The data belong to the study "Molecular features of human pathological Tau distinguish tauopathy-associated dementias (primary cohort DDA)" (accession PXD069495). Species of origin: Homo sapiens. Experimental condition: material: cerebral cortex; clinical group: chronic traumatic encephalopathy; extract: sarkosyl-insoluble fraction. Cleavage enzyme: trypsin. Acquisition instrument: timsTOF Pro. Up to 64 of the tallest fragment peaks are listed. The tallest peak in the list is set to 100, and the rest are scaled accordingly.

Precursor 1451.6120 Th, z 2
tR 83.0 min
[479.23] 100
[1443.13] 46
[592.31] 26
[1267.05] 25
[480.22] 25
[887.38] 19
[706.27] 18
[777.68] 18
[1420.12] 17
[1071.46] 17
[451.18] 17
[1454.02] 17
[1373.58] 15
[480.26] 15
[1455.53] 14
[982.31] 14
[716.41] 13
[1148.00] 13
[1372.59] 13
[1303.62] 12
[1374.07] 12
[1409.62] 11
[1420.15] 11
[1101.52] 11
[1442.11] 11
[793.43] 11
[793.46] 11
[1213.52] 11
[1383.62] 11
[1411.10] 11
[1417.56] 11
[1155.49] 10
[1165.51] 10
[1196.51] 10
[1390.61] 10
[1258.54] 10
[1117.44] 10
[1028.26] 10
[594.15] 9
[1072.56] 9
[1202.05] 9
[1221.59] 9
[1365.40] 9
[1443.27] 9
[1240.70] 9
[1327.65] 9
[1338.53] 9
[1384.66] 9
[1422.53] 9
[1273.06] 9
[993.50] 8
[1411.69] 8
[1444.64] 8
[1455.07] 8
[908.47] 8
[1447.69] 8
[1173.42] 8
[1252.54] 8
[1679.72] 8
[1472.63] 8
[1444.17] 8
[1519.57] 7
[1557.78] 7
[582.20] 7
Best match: ASPDGYDC(+71.04)YFDN(+0.98)VGGEFSNTVIGQM(+15.99)K [0.50]; alternatively something unlisted [0.50]
Peaks accounted for: 479.23: y4; 592.31: y5; 706.27: b7; 993.50: y9; 1148.00: y20-NH3++; 1372.59: y24++; 1519.57: b13